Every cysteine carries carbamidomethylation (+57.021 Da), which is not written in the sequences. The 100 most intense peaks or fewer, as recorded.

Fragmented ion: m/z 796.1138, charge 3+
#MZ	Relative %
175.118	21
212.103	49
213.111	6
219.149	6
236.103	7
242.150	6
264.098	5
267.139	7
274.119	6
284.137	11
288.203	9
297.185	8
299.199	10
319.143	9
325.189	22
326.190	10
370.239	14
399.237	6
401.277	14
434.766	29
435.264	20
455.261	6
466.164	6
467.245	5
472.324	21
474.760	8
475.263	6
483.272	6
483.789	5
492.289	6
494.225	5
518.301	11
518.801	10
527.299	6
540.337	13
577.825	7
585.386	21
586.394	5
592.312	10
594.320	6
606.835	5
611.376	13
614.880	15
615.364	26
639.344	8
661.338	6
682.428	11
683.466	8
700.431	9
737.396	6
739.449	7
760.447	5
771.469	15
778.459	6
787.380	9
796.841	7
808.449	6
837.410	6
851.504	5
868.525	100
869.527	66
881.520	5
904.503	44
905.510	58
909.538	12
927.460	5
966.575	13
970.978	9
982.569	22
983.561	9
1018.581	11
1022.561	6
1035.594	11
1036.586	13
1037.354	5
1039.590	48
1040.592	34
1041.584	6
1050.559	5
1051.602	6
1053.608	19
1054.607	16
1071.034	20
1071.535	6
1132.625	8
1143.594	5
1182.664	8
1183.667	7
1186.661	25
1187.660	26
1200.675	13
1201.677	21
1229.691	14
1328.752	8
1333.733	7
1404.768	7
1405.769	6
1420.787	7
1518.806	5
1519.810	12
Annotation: 175.118 y1, 212.103 internal NP, 242.150 internal AVA, 288.203 y2, 370.239 b4, 434.766 y8^2+, 435.264 y8^2+ 13C, 472.324 y4, 483.272 y9-NH3^2+, 483.789 b12^2+, 518.301 b13-H2O^2+, 518.801 b13-H2O^2+ 13C, 527.299 b13^2+, 611.376 b7, 682.428 b8, 700.431 y6, 739.449 b9, 771.469 y7, 778.459 b10-H2O, 808.449 b18^2+, 851.504 y8-NH3, 868.525 y8, 869.527 y8 13C, 909.538 b11, 966.575 b12, 982.569 y9, 1022.561 y10-NH3, 1035.594 b13-H2O, 1036.586 b13-NH3, 1039.590 y10, 1040.592 y10 13C, 1053.608 b13, 1054.607 b13 13C, 1182.664 b14-H2O, 1183.667 b14-H2O 13C, 1186.661 y11, 1187.660 y11 13C, 1200.675 b14, 1333.733 y12, 1404.768 b16, 1405.769 b16 13C, 1518.806 b17
Sequence: KAVAGLAAGGLGSFFGNPADLALIR - confident, 99%
Mods: none
Formula: C109H176N30O30
Share of listed intensity explained: 55%
Cleavages seen: 16 of 24
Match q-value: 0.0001
From protein: 2-oxoglutarate/malate translocase OMT (OMT, A0A125YNC4)
Taxon: Toxoplasma gondii
Observed mass: 2385.320 Da
Residues the ladder does not order: K1-A4, G5-A7, G10-L11, D20-L21, A22-L23

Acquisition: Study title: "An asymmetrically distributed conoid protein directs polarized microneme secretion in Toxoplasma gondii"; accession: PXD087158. Organism of origin: Toxoplasma gondii ME49. Peptides were generated by digestion with trypsin.